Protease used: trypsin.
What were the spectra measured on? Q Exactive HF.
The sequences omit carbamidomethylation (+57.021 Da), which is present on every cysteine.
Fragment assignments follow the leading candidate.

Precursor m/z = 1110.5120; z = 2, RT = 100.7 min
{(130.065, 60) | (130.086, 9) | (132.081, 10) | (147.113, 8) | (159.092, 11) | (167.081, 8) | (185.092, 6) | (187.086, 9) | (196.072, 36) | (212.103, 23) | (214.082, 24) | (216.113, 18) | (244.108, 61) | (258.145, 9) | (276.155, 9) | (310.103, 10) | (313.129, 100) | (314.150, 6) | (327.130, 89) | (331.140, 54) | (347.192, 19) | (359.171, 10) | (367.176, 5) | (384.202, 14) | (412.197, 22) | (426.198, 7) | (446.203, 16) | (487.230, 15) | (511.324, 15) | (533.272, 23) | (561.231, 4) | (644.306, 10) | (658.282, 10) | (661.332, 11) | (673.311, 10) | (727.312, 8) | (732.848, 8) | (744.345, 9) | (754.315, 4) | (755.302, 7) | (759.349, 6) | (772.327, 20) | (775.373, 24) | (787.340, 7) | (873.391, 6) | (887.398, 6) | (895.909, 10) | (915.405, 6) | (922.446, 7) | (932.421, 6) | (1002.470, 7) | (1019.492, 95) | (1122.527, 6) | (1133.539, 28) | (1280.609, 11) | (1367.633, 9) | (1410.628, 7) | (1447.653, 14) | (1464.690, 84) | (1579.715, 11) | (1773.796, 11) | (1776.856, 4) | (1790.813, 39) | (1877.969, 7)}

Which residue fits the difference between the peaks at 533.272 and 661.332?
Measured gap 128.060 versus residue mass 128.059: a match to glutamine (Q).

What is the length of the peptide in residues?
It has 19 residues.

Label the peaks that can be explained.
130.09,y1-NH3
147.11,y1
159.09,imm. W
167.08,internal-PS-H2O
185.09,internal-PS
212.10,internal-PN
216.11,a2
244.11,b2
258.15,y2-H2O
276.16,y2
313.13,b3-H2O
327.13,internal-PND
331.14,b3
347.19,y3
359.17,internal-FNP
412.20,b4-H2O
426.20,internal-VPND
446.20,internal-PSFN
487.23,internal-PFNQ
533.27,y4
644.31,y5-NH3
658.28,internal-PNDPSF
661.33,y5
673.31,internal-PFNQW
732.85,y12^2+
744.35,internal-PFNQWA
775.37,y6
887.40,y15-NH3^2+
895.91,y15^2+
922.45,y7
1002.47,y8-NH3
1019.49,y8
1133.54,y9
1280.61,y10
1367.63,y11
1447.65,y12-NH3
1464.69,y12
1579.72,y13
1773.80,y15-NH3
1790.81,y15

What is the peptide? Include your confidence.
GWSVPNDPSFNPFNQWAEK
Estimated confidence: 99%

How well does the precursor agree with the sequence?
The error is +1.0 ppm, given a calculated m/z of 1110.5109.

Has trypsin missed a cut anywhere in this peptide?
No site was missed.

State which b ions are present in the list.
b2 and b3.